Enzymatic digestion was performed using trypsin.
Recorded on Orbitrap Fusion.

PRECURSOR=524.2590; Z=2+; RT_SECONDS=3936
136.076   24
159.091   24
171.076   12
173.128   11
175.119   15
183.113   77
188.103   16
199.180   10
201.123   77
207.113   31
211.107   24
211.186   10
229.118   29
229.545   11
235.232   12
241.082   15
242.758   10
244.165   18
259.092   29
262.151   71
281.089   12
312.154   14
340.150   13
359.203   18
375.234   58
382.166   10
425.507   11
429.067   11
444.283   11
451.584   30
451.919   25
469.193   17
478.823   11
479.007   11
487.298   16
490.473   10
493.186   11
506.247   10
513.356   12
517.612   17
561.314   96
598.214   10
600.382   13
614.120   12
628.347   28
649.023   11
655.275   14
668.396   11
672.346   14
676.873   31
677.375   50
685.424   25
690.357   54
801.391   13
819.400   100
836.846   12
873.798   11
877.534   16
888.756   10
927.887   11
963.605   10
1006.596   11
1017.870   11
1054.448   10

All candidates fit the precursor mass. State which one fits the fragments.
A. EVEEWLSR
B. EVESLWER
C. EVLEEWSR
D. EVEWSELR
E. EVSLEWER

Select A (EVEEWLSR). b and y ions with a match: 7 for A, 4 for B, 4 for C, 4 for D and 3 for E.

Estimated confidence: 0.99
Identified fragments:
175.119: y1+
262.151: y2+
375.234: y3+
561.314: y4+
690.357: y5+
819.400: y6+
229.118: b2+
672.346: y5-H2O+
801.391: y6-H2O+
211.107: b2-H2O+
340.150: b3-H2O+
469.193: b4-H2O+
655.275: b5-H2O+
201.123: a2+
241.082: int. EE-H2O
259.092: int. EE
159.091: Imm-W